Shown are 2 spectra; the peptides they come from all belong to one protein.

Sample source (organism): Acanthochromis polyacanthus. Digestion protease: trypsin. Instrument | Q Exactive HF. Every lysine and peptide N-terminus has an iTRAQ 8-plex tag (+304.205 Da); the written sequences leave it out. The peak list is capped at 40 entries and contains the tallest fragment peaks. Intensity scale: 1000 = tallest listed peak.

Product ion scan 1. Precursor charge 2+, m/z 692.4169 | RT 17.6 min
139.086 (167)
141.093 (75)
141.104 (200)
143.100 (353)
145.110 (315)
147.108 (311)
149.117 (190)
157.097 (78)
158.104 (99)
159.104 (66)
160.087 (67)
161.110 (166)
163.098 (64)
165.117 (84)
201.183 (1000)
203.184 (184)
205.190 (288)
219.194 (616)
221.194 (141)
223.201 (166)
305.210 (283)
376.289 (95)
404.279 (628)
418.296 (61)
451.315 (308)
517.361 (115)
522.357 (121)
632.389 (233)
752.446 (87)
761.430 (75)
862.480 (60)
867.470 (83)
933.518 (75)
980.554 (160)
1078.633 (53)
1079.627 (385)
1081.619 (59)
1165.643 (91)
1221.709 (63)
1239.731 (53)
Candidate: VLDETAK
Estimated probability: 99%
Matched peaks: [(451.315, "y1"), (522.357, "y2"), (752.446, "y4"), (867.470, "y5"), (980.554, "y6"), (404.279, "b1"), (517.361, "b2"), (632.389, "b3"), (761.430, "b4"), (862.480, "b5"), (933.518, "b6"), (376.289, "a1"), (305.210, "whole tag")]

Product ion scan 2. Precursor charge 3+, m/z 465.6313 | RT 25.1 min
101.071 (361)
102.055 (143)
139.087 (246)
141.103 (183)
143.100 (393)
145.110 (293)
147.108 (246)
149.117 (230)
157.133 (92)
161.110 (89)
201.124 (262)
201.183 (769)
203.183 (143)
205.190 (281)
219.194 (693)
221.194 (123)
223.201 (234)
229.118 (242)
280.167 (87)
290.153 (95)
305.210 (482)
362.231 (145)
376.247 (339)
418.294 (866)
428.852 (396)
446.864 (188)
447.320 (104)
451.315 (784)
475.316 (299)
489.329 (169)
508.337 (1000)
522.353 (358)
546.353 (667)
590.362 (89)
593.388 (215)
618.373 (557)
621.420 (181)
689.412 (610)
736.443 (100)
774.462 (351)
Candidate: LQIDLGK
Estimated probability: 99%
Matched peaks: [(451.315, "y1"), (508.337, "y2"), (621.420, "y3"), (736.443, "y4"), (418.294, "b1"), (546.353, "b2"), (774.462, "b4"), (101.071, "immonium Q"), (305.210, "whole tag")]

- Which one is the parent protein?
  Lamin B2 (A0A3Q1FU67).

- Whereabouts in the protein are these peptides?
  VLDETAK (91-97), LQIDLGK (102-108).

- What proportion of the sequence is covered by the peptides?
  2%, that is 14 of 577 residues.